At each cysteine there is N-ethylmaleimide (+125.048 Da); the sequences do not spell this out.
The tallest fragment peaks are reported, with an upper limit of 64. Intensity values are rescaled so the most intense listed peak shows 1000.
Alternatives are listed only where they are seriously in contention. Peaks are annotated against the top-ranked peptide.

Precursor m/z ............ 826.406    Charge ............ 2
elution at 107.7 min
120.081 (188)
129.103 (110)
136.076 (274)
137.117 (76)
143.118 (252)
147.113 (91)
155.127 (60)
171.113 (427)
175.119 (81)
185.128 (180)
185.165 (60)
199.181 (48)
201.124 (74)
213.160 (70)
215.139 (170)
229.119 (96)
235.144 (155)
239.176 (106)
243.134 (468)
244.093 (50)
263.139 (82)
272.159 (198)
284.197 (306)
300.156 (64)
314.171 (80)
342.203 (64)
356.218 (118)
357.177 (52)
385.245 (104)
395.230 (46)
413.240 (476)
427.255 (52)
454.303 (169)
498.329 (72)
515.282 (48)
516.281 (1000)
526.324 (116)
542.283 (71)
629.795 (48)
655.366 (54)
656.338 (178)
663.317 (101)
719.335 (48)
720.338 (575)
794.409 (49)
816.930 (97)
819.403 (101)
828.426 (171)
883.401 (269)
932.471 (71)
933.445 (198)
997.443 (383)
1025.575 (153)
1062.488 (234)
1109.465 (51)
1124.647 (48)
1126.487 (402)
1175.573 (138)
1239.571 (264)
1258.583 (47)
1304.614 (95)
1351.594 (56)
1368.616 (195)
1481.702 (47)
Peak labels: 185.128 y1, 272.159 y2, 516.281 y4, 663.317 y5, 720.338 y6, 883.401 y7, 997.443 y8, 1126.487 y9, 1239.571 y10, 1368.616 y11, 1481.702 y12, 171.113 b2, 284.197 b3, 413.240 b4, 526.324 b5, 655.366 b6, 932.471 b8, 656.338 y6-CH4SO, 819.403 y7-CH4SO, 933.445 y8-CH4SO, 1062.488 y9-CH4SO, 1109.465 y9-NH3, 1175.573 y10-CH4SO, 1304.614 y11-CH4SO, 1351.594 y11-NH3, 395.230 b4-H2O, 143.118 a2, 385.245 a4, 498.329 a5, 794.409 prec-CH4SO++, 185.165 int(VI-CO), 213.160 int(VI), 215.139 int(IE-CO), 243.134 int(IE), 244.093 int(EN), 342.203 int(VIE), 356.218 int(IEL), 357.177 int(LEN), 120.081 F immonium, 136.076 Y immonium
Putative peptide: AVIELENYGM(+15.99)PFSR(+10.01), 99%
Modifications: oxidation on M10 and a heavy SILAC label on R14
Formula: C67[13C]6H112N14[15N]4O23S
Calculated monoisotopic mass: 1650.7951 Da
Share of listed intensity explained: 80%
Bonds covered: 11 of 13
Species: Drosophila melanogaster
Residues the ladder does not order: A1-V2, P11-F12

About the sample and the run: In terms of species, the sample is from Drosophila melanogaster. The sample: strain: S2R+; material: cells; silac mix: Hakai knockdown (heavy) vs lacZ control knockdown (light), forward. Cleaved with trypsin. Setup: Q Exactive Plus, HCD.